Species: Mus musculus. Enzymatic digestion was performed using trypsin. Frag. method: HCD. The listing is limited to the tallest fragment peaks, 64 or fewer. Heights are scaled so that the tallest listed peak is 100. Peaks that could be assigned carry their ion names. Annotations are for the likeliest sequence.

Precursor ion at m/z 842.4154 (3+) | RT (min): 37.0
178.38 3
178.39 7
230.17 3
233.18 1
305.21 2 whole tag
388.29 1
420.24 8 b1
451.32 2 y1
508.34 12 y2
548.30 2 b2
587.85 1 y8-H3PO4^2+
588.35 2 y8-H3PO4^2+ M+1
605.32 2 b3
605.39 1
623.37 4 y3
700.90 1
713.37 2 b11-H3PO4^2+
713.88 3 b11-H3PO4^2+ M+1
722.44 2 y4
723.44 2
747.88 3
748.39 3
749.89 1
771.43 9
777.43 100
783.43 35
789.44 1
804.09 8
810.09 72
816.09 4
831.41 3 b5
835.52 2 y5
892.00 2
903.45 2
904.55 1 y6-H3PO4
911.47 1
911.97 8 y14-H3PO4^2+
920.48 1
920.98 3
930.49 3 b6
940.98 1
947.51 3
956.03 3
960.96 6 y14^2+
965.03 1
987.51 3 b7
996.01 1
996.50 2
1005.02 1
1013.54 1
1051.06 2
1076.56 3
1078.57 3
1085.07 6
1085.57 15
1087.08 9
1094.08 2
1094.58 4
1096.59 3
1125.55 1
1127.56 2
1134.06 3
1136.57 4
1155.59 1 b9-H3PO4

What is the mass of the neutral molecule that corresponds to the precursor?
M = (m/z − 1.00728) × 3 = 2524.224 Da.

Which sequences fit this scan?
[TMTpro]-DQGPEVGVS[Phospho]NRS[Phospho]LVDGK[TMTpro]
Probability correct: 99%